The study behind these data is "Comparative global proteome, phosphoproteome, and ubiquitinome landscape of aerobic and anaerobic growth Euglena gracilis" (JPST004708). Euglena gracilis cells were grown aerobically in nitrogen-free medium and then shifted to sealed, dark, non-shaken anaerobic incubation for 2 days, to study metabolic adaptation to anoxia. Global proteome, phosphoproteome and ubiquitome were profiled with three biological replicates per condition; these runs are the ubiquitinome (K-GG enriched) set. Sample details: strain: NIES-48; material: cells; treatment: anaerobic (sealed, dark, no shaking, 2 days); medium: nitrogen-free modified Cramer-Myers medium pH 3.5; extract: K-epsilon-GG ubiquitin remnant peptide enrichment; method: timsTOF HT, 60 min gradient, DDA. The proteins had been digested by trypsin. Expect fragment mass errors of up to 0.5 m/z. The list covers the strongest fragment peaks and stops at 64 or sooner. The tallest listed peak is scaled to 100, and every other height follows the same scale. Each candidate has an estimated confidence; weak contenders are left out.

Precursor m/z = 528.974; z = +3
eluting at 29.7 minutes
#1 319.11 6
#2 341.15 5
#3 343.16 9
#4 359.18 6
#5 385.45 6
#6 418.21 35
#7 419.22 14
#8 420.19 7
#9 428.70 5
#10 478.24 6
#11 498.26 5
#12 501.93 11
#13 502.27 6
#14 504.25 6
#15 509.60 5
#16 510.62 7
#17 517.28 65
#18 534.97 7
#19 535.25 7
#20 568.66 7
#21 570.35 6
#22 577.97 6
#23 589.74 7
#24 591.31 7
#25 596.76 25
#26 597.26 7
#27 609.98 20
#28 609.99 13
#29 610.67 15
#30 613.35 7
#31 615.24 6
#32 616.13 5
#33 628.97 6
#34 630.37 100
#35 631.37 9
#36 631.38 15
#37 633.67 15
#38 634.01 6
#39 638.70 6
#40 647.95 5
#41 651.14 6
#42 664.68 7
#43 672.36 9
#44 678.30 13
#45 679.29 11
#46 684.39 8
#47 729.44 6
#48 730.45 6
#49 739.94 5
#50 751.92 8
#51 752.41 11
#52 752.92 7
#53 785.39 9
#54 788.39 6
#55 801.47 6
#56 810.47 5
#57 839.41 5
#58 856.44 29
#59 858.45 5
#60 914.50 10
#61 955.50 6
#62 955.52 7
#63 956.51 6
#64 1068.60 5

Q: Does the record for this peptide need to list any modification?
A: No, none.

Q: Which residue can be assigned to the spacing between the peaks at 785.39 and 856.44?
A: Gap 71.05: alanine (A), residue mass 71.04.

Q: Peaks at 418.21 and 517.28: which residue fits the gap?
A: Delta = 99.07; match: valine (V) (residue mass 99.07).

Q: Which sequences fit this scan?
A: KETLQANAVLVSVGR 0.99

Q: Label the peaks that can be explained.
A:
mz,ion
341.15,b3-H2O+
359.18,b3+
418.21,y4+
419.22,y4+ M+1
428.70,b8++
478.24,b9++
517.28,y5+
534.97,b10++
613.35,y6-NH3+
630.37,y6+
631.37,y6+ M+1
729.44,y7+
785.39,b7+
839.41,b8-NH3+
856.44,b8+
914.50,y9+
955.52,b9+
1068.60,b10+

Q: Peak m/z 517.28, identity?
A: It is y5+ at m/z 517.28: the last 5 residues (VSVGR), charge 1+.